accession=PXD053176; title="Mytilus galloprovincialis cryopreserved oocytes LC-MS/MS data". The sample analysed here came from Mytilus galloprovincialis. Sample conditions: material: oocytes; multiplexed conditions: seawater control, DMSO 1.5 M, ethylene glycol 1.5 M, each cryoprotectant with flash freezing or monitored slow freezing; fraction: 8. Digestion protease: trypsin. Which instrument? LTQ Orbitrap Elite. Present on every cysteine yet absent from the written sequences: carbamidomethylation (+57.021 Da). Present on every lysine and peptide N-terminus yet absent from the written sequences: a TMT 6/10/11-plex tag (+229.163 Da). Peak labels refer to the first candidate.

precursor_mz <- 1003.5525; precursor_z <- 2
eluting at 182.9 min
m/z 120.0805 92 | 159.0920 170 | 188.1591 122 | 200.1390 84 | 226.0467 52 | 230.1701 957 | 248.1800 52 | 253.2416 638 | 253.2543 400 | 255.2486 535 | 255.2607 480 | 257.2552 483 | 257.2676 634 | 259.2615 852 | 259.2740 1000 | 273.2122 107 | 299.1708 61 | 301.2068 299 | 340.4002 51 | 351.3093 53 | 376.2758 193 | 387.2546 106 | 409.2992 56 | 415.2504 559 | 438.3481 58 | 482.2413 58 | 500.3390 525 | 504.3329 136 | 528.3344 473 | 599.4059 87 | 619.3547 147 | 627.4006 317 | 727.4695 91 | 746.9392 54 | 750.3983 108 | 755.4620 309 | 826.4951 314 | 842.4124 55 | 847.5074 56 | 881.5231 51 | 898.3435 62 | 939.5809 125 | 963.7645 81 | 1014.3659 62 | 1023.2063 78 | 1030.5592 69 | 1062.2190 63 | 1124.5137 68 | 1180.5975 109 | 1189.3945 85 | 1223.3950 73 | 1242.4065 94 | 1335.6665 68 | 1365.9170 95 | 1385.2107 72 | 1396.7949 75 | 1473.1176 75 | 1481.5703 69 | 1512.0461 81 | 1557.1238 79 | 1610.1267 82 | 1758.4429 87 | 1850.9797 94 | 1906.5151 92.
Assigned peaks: 159.0920 [immonium W], 230.1701 [cleaved tag], 273.2122 [a1], 299.1708 [int VQA], 301.2068 [b1], 376.2758 [y1], 387.2546 [a2], 415.2504 [b2], 500.3390 [a3], 504.3329 [y2], 528.3344 [b3], 599.4059 [a4], 619.3547 [y3], 627.4006 [b4], 727.4695 [a5], 750.3983 [y4], 755.4620 [b5], 826.4951 [b6], 939.5809 [b7], 1180.5975 [y7]
Top candidate: ANIVQALWMMDQK 99%
Mods: only the fixed ones
Chemical formula: C84[13C]8H150N20[15N]2O23S2
Theoretical neutral mass: 2005.0895 Da
Precursor neutral mass: 2005.090 Da